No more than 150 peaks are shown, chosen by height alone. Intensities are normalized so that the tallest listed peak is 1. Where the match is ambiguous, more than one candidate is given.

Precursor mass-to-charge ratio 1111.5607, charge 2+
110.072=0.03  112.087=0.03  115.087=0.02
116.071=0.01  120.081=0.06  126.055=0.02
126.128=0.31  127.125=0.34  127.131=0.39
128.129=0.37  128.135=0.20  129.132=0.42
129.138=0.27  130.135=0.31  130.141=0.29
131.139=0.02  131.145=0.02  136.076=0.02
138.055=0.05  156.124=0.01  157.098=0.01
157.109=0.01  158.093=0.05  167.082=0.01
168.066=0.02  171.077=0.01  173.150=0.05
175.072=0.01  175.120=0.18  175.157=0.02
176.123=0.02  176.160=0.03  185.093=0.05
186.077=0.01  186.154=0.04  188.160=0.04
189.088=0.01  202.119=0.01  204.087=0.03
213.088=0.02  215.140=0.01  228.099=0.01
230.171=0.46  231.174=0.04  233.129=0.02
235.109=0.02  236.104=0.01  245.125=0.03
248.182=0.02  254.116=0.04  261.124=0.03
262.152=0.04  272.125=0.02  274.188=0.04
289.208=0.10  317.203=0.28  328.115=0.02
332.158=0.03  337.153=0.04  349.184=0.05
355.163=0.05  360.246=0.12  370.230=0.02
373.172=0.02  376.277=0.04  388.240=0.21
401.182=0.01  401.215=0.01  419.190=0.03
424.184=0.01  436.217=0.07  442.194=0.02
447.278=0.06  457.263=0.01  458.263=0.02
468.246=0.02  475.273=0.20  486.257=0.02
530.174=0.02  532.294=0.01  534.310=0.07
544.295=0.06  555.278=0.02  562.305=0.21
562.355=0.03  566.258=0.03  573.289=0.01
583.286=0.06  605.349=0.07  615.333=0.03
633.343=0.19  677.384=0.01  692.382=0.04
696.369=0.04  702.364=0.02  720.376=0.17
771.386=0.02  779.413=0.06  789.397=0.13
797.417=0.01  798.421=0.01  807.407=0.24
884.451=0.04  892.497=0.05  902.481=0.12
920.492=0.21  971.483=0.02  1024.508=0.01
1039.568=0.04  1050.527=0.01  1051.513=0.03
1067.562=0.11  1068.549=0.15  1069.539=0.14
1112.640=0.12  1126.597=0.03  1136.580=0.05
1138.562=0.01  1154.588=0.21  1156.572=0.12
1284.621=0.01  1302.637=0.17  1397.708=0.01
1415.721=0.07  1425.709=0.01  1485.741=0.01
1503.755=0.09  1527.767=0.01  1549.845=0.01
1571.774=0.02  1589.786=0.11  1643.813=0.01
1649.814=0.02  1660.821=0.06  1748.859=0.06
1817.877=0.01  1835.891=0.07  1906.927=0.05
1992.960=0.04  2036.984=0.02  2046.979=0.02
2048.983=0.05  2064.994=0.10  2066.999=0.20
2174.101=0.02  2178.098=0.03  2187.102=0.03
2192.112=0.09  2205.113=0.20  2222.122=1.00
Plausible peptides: {"(+229.16)-SASSASSLFSPSSTLFSSSR": 0.99}
Formula: C92[13C]4H153N24[15N]O35
Theoretical neutral mass: 2221.1065 Da
Precursor mass error: +0.1 ppm
Explained intensity: 78%
Backbone bonds with an ion: 19 of 19
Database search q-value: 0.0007
Protein match: Pumilio homolog 1 (PUM1, Q14671)
Species: Homo sapiens
Measured neutral mass: 2221.107 Da
Residues the ladder does not order: none
Assigned peaks:
ion	m/z
y1 +R	175.120
y2 +S	262.152
y3 +S	349.184
y4 +S	436.217
y5 +F	583.286
y6 +L	696.369
y7 +T	797.417
y8 +S	884.451
y9 +S	971.483
y12 +FSP	1302.637
y13 +L	1415.721
y15 +SS	1589.786
y16 +A	1660.821
b1 +(+229.16)-S	317.203
b2 +A	388.240
b3 +S	475.273
b4 +S	562.305
b5 +A	633.343
b6 +S	720.376
b7 +S	807.407
b8 +L	920.492
b9 +F	1067.562
b10 +S	1154.588
b13 +PSS	1425.709
y1-H2O	157.109
y1-NH3	158.093
y2-NH3	245.125
y3-NH3	332.158
y4-NH3	419.190
y5-NH3	566.258
y7-H2O	779.413
y10-H2O	1050.527
y10-NH3	1051.513
y12-H2O	1284.621
y13-H2O	1397.708
y15-H2O	1571.774
y18-NH3	1817.877
b2-H2O	370.230
b3-H2O	457.263
b4-H2O	544.295
b5-H2O	615.333
b6-H2O	702.364
b7-H2O	789.397
b8-H2O	902.481
b10-H2O	1136.580
a1	289.208
a2	360.246
a3	447.278
a4	534.310
a5	605.349
a6	692.382
a8	892.497
a9	1039.568
a10	1126.597
precursor	2222.122
int SP-CO	157.098
int SP-H2O	167.082
int ST-H2O	171.077
int SS	175.072
int SP	185.093
int ST	189.088
int TL	215.140
int FS	235.109
int SPS-H2O	254.116
int SPS	272.125
int PSST	373.172
int PSSTL	486.257
Imm-R-NH3	112.087
Imm-F	120.081
tag ion	230.171
reporter	126.128
reporter	127.125
reporter	127.131
reporter	128.129
reporter	128.135
reporter	129.132
reporter	129.138
reporter	130.135
reporter	130.141
reporter	131.139
reporter	131.145
y1 isotope	176.123
tag ion isotope	231.174
y7 isotope	798.421

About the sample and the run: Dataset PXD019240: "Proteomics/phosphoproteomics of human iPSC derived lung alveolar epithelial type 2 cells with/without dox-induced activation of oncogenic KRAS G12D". The sample is from Homo sapiens. Sample details: strain: iPSC line with NKX2-1 GFP and SFTPC tdTomato reporters; material: iPSC-derived alveolar epithelial type 2 cells; genotype: doxycycline-inducible KRAS G12D in AAVS1; extract: whole proteome; tmt mix: doxycycline vs vehicle. Cleavage enzyme: trypsin. Data were collected on Q Exactive HF-X. Processing: isotope clusters collapsed and converted to charge 1; other peaks left as measured.